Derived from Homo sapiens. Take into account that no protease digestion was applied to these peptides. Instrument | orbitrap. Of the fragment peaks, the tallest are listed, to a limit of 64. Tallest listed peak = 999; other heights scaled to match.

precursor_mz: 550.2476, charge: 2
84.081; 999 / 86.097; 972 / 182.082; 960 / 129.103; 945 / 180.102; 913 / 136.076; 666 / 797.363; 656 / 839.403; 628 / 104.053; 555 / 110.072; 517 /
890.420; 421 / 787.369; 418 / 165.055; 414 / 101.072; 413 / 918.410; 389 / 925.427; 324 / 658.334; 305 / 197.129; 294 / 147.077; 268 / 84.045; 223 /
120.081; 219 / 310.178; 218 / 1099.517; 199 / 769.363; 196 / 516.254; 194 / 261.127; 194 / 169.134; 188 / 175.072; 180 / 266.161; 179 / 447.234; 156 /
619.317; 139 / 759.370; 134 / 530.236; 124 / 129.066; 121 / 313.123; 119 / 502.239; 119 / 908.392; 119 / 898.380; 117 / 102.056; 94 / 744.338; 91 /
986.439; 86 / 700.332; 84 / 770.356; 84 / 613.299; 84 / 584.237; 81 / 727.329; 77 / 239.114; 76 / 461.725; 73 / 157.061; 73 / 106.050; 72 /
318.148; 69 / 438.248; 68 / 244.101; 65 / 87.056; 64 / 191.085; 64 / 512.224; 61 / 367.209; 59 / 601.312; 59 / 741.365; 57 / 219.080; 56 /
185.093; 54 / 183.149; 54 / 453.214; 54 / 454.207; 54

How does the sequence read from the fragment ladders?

The 2+ precursor ion, m/z 550.2476, has neutral mass 1098.481 Da.

In the y series, reading runs from the C-terminus and begins at water plus a proton (19.018):
y1 182.082: +163.064 = Y
y2 313.123: +131.041 = M
y? 584.237: +271.114 = a gap that could be D + R
y? 797.363: +213.126 = a gap that could be G + R, or N + V
y? 925.427: +128.064 = Q
Gap from the last y ion to MH+: 174.06 = a gap that could be A + C, or S + S

b ladder (N-terminus first), start = proton (1.007):
b2 175.072: +174.065 = a gap that could be A + C, or S + S
b? 516.254: +341.182 = an unassigned stretch
b? 613.299: +97.045 = P
b? 700.332: +87.033 = S
b? 787.369: +87.037 = S
b? 918.410: +131.041 = M
From the final b ion to the whole peptide (MH+ minus water): 163.07 = Y

Reading, N- to C-terminus: [174.065 Da]Q[213.126 Da]PSSMY (unresolved stretches are given as masses).

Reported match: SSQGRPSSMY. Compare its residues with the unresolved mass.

The gap of 174.065 is SS, calculated 174.064.
The gap of 213.126 is GR, calculated 213.123.
Whole peptide: calculated 1098.476 Da, measured 1098.481.

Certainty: 0.99
Fragment assignments:
84.05 → imm. Q-NH3
101.07 → imm. Q
104.05 → imm. M
136.08 → imm. Y
147.08 → a2
157.06 → b2-H2O
175.07 → b2
182.08 → y1
313.12 → y2
454.21 → y8-H2O 2+
516.25 → b5
584.24 → y5
613.30 → b6
700.33 → b7
769.36 → b8-H2O
787.37 → b8
797.36 → y7
890.42 → a9
908.39 → y8-NH3
918.41 → b9
925.43 → y8